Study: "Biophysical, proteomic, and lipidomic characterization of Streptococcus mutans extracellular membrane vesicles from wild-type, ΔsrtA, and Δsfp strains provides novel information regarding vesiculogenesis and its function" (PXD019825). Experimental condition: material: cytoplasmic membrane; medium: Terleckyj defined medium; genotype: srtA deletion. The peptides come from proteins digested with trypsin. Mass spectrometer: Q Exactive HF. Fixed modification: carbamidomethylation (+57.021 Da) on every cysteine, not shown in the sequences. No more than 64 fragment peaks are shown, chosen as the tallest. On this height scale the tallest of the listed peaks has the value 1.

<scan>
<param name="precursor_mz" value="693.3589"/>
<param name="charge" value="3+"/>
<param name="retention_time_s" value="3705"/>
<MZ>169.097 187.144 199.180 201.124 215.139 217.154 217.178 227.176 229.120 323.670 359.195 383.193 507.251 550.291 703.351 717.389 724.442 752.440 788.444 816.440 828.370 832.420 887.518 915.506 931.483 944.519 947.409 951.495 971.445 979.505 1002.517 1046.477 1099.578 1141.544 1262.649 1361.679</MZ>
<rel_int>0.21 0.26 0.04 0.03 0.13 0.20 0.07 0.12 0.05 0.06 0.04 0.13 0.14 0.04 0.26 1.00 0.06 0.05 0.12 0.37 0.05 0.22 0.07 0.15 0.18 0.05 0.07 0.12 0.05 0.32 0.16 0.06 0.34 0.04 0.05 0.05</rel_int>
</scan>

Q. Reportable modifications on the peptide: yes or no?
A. Yep: oxidation on M5.

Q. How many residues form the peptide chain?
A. A total of 19 residues.

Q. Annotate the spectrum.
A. 169.097 = PA internal, 187.144 = LT-CO internal, 215.139 = LT internal, 323.670 = b5++, 359.195 = y7++, 383.193 = PAVD internal, 507.251 = y5+, 550.291 = y11++, 703.351 = b6+, 717.389 = y7+, 752.440 = b7-CH4SO+, 788.444 = a7+, 816.440 = b7+, 832.420 = y8+, 915.506 = b8-CH4SO+, 931.483 = y9+, 979.505 = b8+, 1002.517 = y10+, 1099.578 = y11+, 1262.649 = y12+, 1361.679 = b12+

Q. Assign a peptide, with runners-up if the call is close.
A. RLTQM(ox)GIYPAVDPLASSSR
Est. probability: 0.99
Runners-up: none

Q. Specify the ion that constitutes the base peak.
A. m/z 717.389 is due to y7+, that is, the last 7 residues (PLASSSR), charge 1+.

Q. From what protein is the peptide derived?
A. ATP synthase subunit beta (atpD, P95789), residues 331 to 349.